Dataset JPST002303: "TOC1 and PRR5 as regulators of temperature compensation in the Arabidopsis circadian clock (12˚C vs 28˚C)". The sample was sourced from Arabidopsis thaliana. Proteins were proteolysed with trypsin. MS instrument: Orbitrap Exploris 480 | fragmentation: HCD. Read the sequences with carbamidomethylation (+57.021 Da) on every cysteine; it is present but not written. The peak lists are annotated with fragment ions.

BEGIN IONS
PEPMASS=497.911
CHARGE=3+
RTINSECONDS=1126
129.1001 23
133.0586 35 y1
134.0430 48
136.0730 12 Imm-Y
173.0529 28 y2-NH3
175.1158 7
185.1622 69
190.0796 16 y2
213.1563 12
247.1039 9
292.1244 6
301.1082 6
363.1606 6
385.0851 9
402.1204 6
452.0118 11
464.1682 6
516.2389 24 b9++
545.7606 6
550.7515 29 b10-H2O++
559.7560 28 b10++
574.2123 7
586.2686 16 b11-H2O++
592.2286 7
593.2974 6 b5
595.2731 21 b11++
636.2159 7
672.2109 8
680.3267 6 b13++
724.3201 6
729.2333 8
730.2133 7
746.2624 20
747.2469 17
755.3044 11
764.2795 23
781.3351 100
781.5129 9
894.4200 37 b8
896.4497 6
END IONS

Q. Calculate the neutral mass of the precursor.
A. 1490.711 Da, i.e. (m/z − 1.00728) × 3.

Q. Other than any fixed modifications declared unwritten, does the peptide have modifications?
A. No modification to report.

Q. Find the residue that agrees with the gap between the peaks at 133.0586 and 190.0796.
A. Gap: 57.0210 | Match: glycine (G) | Residue mass: 57.0215

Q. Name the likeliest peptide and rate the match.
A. RYVSSATEHSAIGN, near certain, 99%

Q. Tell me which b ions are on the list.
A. b5, b8, b9, b10, b11 and b13.

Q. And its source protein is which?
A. Two-component response regulator-like APRR5 (APRR5, Q6LA42), residues 469 to 482 (not unique: other genes encoding it, 3).